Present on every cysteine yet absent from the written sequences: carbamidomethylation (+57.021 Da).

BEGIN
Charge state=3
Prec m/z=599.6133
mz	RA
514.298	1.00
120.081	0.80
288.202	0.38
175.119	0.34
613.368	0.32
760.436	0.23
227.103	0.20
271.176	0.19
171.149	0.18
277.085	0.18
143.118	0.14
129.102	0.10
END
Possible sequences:
* M(ox)ELQEENM(ox)FVPEIR 90%
PTMs: oxidation on M1 and oxidation on M8; Theoretical neutral mass: 1795.8121 Da; Precursor mass error: +3.3 ppm; Share of listed intensity explained: 90%; Cleavages seen: 6 of 13; Protein: Lipocalin 13 (Obp2a, A6JTA2); Protein's organism: Rattus norvegicus; Neutral mass: 1795.818 Da
Fragment assignments:
mz,ion
514.298,y4
120.081,imm(F)
288.202,y2
175.119,y1
613.368,y5
760.436,y6
227.103,int(PE)
271.176,y2-NH3
277.085,b2

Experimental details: Sample: Rattus norvegicus. Sample conditions: method: nanoLC-MS/MS, data-dependent acquisition, label-free. enzyme=trypsin.